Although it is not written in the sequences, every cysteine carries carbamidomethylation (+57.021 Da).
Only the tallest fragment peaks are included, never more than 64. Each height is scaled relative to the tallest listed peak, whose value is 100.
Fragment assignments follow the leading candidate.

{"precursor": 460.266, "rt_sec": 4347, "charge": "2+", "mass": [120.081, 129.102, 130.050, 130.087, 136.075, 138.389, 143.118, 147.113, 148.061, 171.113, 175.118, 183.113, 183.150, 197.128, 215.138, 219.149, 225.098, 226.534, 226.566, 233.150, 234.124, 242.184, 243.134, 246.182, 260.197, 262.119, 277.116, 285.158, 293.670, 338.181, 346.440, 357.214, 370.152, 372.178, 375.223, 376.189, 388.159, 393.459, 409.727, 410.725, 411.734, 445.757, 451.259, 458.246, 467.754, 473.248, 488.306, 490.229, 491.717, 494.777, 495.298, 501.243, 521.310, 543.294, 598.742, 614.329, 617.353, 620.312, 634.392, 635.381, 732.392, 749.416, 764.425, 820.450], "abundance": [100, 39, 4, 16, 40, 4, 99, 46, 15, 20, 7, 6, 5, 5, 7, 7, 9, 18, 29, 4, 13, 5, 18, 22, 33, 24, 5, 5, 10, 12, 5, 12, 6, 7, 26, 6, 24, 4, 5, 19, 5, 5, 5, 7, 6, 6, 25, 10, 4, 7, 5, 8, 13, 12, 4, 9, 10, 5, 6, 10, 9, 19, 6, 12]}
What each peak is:
  147.113 y1
  260.197 y2
  375.223 y3
  488.306 y4
  635.381 y5
  749.416 y6
  171.113 b2
  285.158 b3
  129.102 y1-H2O
  130.087 y1-NH3
  242.184 y2-H2O
  357.214 y3-H2O
  732.392 y6-NH3
  143.118 a2
  451.259 parent-H2O 2+
  234.124 int. NF-CO
  262.119 int. NF
  376.189 int. FID
  490.229 int. NFID
  120.081 immonium F
Peptide candidates:
1. GINFIDLK (confidence 99%)
Modifications: none
Explained intensity: 55%
Backbone bonds with an ion: 6 of 7
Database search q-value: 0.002
Species: Fervidobacterium changbaicum
Order taken from the database: G1-I2

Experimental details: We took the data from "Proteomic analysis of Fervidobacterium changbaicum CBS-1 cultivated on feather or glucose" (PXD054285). In terms of species, the sample is from Fervidobacterium changbaicum. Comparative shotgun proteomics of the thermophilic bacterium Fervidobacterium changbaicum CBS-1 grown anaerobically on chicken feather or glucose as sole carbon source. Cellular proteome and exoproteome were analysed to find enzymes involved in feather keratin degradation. Bead-beating protein extraction, short SDS-PAGE migration, single band excision, cysteine alkylation, trypsin digestion; Exploris 480 data-dependent acquisition, label-free spectral counting. The sample: strain: CBS-1; genome: CP026721. Digested with trypsin. Instrument of acquisition: Orbitrap Exploris 480.